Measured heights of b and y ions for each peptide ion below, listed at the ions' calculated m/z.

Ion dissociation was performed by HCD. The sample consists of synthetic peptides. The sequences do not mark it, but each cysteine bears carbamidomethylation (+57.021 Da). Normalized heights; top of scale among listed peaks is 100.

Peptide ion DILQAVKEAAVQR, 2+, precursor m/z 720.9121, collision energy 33
175.119 3 y1
229.118 60 b2
342.202 28 b3
470.261 13 b4
486.285 8 y9++
541.298 39 b5
544.320 3 y5
550.315 21 y10++
606.857 40 y11++
640.366 8 b6
663.399 9 y12++
801.458 81 y7
900.526 75 y8
968.541 4 b9
971.563 100 y9
1099.622 50 y10
1212.706 13 y11

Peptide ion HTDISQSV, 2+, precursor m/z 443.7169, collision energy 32
118.086 66 y1
205.118 90 y2
239.114 57 b2
277.632 5 b5++
354.141 76 b3
385.177 6 b7++
467.225 100 b4
554.257 49 b5
682.315 31 b6
769.348 10 b7

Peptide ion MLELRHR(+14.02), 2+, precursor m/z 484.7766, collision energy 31
189.135 100 y1
245.132 23 b2
298.193 58 y4++
326.194 23 y2
362.714 7 y5++
374.174 13 b3
419.256 10 y6++
482.295 3 y3
643.360 32 b5
780.419 33 b6

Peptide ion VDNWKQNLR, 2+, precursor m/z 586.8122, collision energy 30
175.119 23 y1
215.103 26 b2
288.203 9 y2
329.146 40 b3
329.703 3 y5++
402.246 24 y3
422.743 28 y6++
479.764 100 y7++
515.225 7 b4
530.305 86 y4
537.278 82 y8++
658.399 93 y5
771.378 6 b6
844.479 40 y6
885.421 3 b7
958.522 20 y7
998.505 4 b8
1073.549 9 y8

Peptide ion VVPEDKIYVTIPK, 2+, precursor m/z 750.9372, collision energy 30
147.113 3 y1
199.144 7 b2
244.166 42 y2
357.250 2 y3
458.297 3 y4
538.821 2 y9++
557.366 1 y5
603.342 1 y10++
651.869 100 y11++
701.403 4 y12++
720.429 5 y6
781.445 1 b7
833.513 5 y7
944.509 1 b8
961.608 2 y8
1076.635 5 y9
1205.678 2 y10
1257.709 1 b11
1302.730 15 y11

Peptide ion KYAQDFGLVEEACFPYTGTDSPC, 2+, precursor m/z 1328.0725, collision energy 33
179.048 14 y1
276.101 100 y2
363.133 13 y3
491.261 1 b4
606.288 4 b5
737.277 5 y7
753.357 2 b6
810.378 1 b7
923.462 4 b8
997.393 11 y9
1022.531 5 b9
1144.462 2 y10
1151.573 2 b10
1280.616 1 b11
1351.653 1 b12